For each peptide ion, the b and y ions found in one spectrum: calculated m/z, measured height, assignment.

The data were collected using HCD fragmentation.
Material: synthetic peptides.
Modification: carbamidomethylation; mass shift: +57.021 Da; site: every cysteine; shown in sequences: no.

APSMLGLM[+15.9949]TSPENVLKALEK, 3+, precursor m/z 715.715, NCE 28
147.1128 27 y(1)
169.0972 29 b(2)
256.1292 22 b(3)
276.1554 10 y(2)
387.1697 20 b(4)
389.2395 2 y(3)
457.7871 7 y(8)^2
460.2766 17 y(4)
500.2537 32 b(5)
557.2752 5 b(6)
570.8348 54 y(10)^2
588.3715 12 y(5)
614.3508 15 y(11)^2
664.8746 15 y(12)^2
670.3593 17 b(7)
701.4556 27 y(6)
794.9344 15 y(14)^2
800.5240 5 y(7)
817.3947 12 b(8)
823.4451 100 y(15)^2
879.9871 59 y(16)^2
914.5670 10 y(8)
935.4943 7 b(18)^2
945.5074 32 y(17)^2
989.0234 61 y(18)^2
1000.0156 5 b(19)^2
1005.4744 10 b(10)
1037.5498 7 y(19)^2
1140.6624 54 y(10)
1227.6943 10 y(11)
1328.7421 10 y(12)
1345.6127 2 b(13)

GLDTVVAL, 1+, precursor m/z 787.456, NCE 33
132.1019 4 y(1)
171.1128 51 b(2)
203.1390 9 y(2)
286.1397 49 b(3)
302.2074 6 y(3)
387.1874 100 b(4)
486.2558 71 b(5)
585.3243 22 b(6)
656.3614 10 b(7)

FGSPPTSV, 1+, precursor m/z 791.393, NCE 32
205.0972 2 b(2)
292.1292 3 b(3)
389.1819 3 b(4)
403.2187 14 y(4)
486.2347 1 b(5)
500.2715 100 y(5)
587.3035 5 y(6)
674.3144 4 b(7)

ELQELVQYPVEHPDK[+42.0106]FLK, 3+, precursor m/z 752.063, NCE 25
147.1128 6 y(1)
243.1339 10 b(2)
260.1969 2 y(2)
371.1925 13 b(3)
500.2351 11 b(4)
528.2797 1 y(8)^2
577.3708 2 y(4)
613.3192 11 b(5)
626.3402 50 y(10)^2
707.8719 63 y(11)^2
712.3876 6 b(6)
733.3698 2 b(12)^2
771.9012 48 y(12)^2
789.4505 12 y(6)
821.4354 100 y(13)^2
877.9774 47 y(14)^2
926.5094 8 y(7)
942.4987 46 y(15)^2
1006.5280 24 y(16)^2
1055.5520 4 y(8)
1251.6732 27 y(10)
1414.7366 5 y(11)